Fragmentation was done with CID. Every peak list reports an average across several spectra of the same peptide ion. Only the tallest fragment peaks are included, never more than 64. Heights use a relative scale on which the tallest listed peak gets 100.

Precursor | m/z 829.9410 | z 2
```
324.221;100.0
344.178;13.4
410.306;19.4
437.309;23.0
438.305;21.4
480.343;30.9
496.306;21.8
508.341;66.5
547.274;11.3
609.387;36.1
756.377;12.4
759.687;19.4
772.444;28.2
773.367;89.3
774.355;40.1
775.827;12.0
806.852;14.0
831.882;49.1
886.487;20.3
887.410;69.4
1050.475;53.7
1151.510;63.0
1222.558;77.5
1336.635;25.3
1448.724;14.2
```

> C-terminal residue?
It is arginine (R).

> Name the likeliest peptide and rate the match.
  PLLIATYNPEEGSVR - near certain

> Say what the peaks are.
  324.221 b3
  773.367 y7
  1222.558 y11
  887.410 y8
  508.341 b5
  1151.510 y10
  1050.475 y9
  609.387 b6
  480.343 a5
  772.444 b7
  437.309 b4
  886.487 b8
  1448.724 y13
  344.178 y3-NH3
  547.274 y5

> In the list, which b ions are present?
b3, b4, b5, b6, b7 and b8.